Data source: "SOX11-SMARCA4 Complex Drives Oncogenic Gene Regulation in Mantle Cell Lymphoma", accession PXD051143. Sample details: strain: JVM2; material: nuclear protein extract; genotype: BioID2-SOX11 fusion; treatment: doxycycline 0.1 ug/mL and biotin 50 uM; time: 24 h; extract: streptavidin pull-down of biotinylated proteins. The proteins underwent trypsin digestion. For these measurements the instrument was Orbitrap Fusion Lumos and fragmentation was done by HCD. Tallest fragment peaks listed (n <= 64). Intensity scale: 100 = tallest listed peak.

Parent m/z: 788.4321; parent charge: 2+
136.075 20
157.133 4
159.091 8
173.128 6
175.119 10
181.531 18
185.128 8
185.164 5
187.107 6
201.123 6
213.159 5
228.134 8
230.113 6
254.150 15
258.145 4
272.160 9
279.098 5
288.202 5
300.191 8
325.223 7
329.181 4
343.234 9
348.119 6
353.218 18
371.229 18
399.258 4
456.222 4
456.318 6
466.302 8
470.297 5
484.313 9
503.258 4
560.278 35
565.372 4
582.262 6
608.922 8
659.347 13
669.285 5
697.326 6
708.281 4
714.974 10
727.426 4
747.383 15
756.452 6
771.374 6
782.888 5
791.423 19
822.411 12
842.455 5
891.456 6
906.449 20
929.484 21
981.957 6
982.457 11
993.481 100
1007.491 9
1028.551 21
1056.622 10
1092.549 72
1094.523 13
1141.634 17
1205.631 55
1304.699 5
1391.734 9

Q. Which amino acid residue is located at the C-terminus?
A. Arginine [R].

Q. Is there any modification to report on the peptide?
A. Yes, specifically oxidation on M10.

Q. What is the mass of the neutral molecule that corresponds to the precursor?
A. First m/z − 1.00728, then × 2: 1574.850 Da.

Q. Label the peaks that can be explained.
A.
y1 175.119
y2 288.202
y6 791.423
y7 906.449
y8 993.481
y9 1092.549
y10 1205.631
y11 1304.699
y12 1391.734
b2 185.128
b3 272.160
b4 371.229
b5 484.313
y6-CH4SO 727.426
y7-CH4SO 842.455
y8-CH4SO 929.484
y9-CH4SO 1028.551
y10-CH4SO 1141.634
b3-H2O 254.150
b4-H2O 353.218
b5-H2O 466.302
b6-H2O 565.372
a2 157.133
a4 343.234
a5 456.318
internal VL-CO 185.164
internal SV 187.107
internal VL 213.159
internal ASV 258.145
internal SVL 300.191
internal SVLV 399.258
immonium W 159.091

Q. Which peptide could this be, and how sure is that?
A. LASVLVSDWM[+15.9949]AVIR
Confidence: 99%

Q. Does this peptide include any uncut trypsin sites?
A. No.

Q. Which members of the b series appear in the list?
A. b2, b3, b4 and b5.

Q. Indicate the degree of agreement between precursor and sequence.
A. We calculate m/z 788.4318, so the error is +0.4 ppm.

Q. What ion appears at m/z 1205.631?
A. The ion y10 gives the peak at m/z 1205.631; it corresponds to the last 10 residues (LVSDWMAVIR), charge 1+.